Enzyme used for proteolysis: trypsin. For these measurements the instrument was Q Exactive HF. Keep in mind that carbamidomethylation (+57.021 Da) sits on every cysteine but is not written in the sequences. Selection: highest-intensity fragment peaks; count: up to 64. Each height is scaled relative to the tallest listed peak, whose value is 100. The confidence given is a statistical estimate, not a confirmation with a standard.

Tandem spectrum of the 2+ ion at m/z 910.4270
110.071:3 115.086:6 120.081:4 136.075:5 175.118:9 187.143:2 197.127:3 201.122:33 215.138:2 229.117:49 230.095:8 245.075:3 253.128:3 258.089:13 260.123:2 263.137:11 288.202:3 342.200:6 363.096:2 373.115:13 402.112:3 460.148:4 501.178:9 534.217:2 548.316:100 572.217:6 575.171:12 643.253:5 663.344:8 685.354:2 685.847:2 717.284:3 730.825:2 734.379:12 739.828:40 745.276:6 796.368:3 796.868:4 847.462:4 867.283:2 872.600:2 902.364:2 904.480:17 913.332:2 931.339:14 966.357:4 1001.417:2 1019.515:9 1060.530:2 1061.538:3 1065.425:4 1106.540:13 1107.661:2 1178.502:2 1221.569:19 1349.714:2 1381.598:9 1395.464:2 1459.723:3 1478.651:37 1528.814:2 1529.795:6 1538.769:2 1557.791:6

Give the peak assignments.
y1 = 175.118; y2 = 288.202; y4 = 548.316; y5 = 663.344; y6 = 734.379; y7 = 847.462; y8 = 904.480; y9 = 1019.515; y10 = 1106.540; y11 = 1221.569; y12 = 1381.598; y13 = 1478.651; y13(2+) = 739.828; y14(2+) = 796.368; b2 = 229.117; b3 = 342.200; y13-H2O(2+) = 730.825; a2 = 201.122; PC-CO internal = 230.095; PC internal = 258.089; CDS internal = 363.096; PCD internal = 373.115; PCDS internal = 460.148; PCDSD internal = 575.171; imm. Y = 136.075; y14(2+) isotope = 796.868

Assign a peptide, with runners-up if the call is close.
1) DLLPCDSDGLADPYIR (confidence 99%)